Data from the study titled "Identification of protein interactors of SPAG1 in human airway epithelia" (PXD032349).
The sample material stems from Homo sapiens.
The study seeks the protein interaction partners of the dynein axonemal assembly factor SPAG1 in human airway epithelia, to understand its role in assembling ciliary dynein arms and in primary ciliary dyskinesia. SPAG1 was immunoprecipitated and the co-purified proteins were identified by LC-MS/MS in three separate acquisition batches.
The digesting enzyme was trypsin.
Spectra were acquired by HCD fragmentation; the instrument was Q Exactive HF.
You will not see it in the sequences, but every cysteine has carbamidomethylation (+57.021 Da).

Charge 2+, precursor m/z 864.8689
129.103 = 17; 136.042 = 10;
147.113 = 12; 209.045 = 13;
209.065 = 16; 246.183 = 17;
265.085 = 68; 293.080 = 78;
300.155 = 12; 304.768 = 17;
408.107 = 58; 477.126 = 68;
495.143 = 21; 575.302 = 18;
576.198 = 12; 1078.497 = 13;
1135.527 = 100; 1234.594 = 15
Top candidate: M[Dioxidation]EDSVGCLETAEEVK (prob. 90%)
Precursor error: +0.2 ppm
Cleavages seen: 8 of 14
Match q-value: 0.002
Protein: Myosin-9 (MYH9, P35579)
Organism: Homo sapiens
Order taken from the database: M1-E2, C7-T10, A11-E13
Fragment ions: y1-H2O at 129.10 | a1 at 136.04 | y1 at 147.11 | y2 at 246.18 | a2 at 265.09 | b2 at 293.08 | b3 at 408.11 | b4-H2O at 477.13 | b4 at 495.14 | y5 at 575.30 | b5-H2O at 576.20 | y9 at 1078.50 | y10 at 1135.53 | y11 at 1234.59